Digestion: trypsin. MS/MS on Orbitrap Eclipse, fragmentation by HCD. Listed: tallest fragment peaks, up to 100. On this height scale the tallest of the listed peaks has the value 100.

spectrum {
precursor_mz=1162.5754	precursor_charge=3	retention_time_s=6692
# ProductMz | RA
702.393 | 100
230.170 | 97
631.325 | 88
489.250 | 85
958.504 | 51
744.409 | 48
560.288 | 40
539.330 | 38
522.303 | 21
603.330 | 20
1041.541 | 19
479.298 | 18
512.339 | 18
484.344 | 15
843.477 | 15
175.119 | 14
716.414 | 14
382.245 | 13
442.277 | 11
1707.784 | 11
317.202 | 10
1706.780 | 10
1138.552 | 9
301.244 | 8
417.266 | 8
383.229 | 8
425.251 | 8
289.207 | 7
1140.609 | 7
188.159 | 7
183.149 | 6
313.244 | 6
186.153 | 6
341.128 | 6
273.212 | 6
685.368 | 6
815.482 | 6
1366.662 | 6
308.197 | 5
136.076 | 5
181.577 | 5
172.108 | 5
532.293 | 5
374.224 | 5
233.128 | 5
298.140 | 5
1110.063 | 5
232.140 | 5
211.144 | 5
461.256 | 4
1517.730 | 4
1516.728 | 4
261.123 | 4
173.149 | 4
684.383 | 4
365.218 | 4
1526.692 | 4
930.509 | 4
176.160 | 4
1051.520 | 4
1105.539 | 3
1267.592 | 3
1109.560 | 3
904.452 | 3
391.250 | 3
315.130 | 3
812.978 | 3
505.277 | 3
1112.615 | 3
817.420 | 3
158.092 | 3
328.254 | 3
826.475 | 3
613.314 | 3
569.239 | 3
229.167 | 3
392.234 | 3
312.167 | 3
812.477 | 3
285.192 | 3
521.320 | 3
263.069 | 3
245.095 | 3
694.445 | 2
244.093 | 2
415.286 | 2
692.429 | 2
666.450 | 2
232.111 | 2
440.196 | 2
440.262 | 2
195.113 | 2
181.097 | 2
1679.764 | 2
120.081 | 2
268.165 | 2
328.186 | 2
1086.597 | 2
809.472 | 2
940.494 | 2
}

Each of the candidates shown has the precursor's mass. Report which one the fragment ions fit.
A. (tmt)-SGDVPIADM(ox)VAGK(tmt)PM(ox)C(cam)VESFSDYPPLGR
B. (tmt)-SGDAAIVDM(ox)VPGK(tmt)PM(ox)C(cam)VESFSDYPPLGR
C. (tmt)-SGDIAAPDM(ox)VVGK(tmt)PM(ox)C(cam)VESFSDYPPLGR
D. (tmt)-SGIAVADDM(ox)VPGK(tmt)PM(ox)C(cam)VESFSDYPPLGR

(tmt)-SGDAAIVDM(ox)VPGK(tmt)PM(ox)C(cam)VESFSDYPPLGR, labeled B.

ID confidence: secure, 99%
Explained peaks:
F immonium: 120.081
Y immonium: 136.076
y1-NH3: 158.092
y1: 175.119
int. PL-CO: 183.149
int. PP: 195.113
int. PL: 211.144
whole tag: 230.170
y2: 232.140
int. YP-CO: 233.128
int. GDA: 244.093
int. PM(ox): 245.095
int. YP: 261.123
int. DM(ox): 263.069
int. PLG: 268.165
a1: 289.207
int. PPL: 308.197
int. GDAA: 315.130
b1: 317.202
int. IVD: 328.186
int. PPLG: 365.218
b2: 374.224
int. GK(tmt): 415.286
y4-NH3: 425.251
y4: 442.277
a3: 461.256
b3: 489.250
int. PGK(tmt): 512.339
y5-NH3: 522.303
a4: 532.293
y5: 539.330
b4: 560.288
a5: 603.330
b5-H2O: 613.314
b5: 631.325
y6-NH3: 685.368
y6: 702.393
a6: 716.414
b6: 744.409
a7: 815.482
y7: 817.420
b7: 843.477
y8: 904.452
a8: 930.509
b8-H2O: 940.494
b8: 958.504
b9-CH4SO: 1041.541
y9: 1051.520
b9: 1105.539
b17++: 1110.063
y10: 1138.552
b10-CH4SO: 1140.609
y11: 1267.592
y12: 1366.662
y13: 1526.692
y15-CH4SO: 1706.780
y15-CH4SO isotope: 1707.784